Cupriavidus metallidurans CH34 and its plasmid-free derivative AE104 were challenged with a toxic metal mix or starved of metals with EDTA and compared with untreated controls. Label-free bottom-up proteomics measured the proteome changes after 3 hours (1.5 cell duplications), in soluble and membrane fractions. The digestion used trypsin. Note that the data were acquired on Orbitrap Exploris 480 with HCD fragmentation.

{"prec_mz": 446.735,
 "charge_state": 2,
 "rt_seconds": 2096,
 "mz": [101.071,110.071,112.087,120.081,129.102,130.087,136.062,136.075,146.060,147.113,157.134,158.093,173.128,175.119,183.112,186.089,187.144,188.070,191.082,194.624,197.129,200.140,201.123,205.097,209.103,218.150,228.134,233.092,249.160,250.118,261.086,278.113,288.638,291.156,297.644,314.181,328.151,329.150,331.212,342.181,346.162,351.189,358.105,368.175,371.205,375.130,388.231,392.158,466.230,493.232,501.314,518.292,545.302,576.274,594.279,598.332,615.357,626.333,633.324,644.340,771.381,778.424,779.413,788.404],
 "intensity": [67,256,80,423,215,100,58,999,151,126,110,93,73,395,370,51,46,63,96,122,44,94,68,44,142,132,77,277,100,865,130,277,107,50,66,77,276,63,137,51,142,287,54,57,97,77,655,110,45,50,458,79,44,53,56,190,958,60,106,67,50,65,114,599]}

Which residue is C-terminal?
Arginine, R.

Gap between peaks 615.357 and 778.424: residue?
The gap amounts to 163.067; the matching residue is tyrosine (Y) at residue mass 163.063.

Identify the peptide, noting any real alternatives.
NYNLGGVR - 99%

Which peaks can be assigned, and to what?
y1 at 175.119, y3 at 331.212, y4 at 388.231, y5 at 501.314, y6 at 615.357, y7 at 778.424, b2 at 278.113, b3 at 392.158, y1-17 at 158.093, y3-17 at 314.181, y4-17 at 371.205, y6-17 at 598.332, b2-17 at 261.086, b3-17 at 375.130, a2 at 250.118, int NL-28 at 200.140, int NL at 228.134, immonium R-17 at 112.087, immonium Y at 136.075

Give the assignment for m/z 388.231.
That peak, m/z 388.231, is y4: the last 4 residues (GGVR), charge 1+.